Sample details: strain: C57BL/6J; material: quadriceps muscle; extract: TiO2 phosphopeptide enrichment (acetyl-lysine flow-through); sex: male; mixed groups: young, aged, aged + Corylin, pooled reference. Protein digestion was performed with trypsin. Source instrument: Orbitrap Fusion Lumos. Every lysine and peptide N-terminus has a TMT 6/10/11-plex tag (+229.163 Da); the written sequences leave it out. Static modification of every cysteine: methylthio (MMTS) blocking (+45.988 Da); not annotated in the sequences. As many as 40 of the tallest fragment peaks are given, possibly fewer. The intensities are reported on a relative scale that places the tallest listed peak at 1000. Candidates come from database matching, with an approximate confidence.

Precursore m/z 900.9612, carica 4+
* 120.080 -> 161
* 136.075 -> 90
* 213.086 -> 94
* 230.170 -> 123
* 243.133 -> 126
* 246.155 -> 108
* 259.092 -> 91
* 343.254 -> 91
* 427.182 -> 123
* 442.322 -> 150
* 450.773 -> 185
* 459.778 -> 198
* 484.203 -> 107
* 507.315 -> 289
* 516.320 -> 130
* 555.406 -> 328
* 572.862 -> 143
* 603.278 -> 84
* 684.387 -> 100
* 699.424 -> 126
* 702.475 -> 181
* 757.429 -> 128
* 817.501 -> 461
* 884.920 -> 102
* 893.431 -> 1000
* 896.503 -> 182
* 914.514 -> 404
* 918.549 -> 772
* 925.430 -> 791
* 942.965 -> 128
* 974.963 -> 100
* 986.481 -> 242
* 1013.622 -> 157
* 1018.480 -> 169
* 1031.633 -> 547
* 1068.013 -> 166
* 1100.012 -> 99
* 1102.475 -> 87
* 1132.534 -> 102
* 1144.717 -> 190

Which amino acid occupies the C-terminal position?
That is arginine (R).

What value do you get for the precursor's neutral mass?
3599.816 Da, which is the difference m/z − 1.00728 multiplied by 4.

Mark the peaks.
120.080 imm F | 136.075 imm Y | 230.170 intact tag | 243.133 internal LE | 246.155 y2 | 259.092 internal EE | 343.254 b1 | 442.322 b2 | 555.406 b3 | 684.387 internal PNKD | 702.475 b4 | 817.501 b5 | 893.431 y14-CH4SO++ | 918.549 b6 | 925.430 y14++ | 942.965 y15-CH4SO++ | 974.963 y15++ | 986.481 y16-CH4SO++ | 1013.622 b7-H2O | 1018.480 y16++ | 1031.633 b7 | 1068.013 y17-CH4SO++ | 1100.012 y17++ | 1102.475 y10-CH4SO | 1144.717 b8

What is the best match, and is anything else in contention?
{"IVLFDTLLEEYSVPNKDNQEESGM(+15.99)EAR": 0.99}

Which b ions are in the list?
b1, b2, b3, b4, b5, b6, b7 and b8.

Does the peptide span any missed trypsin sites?
The sequence shows 1: after K16.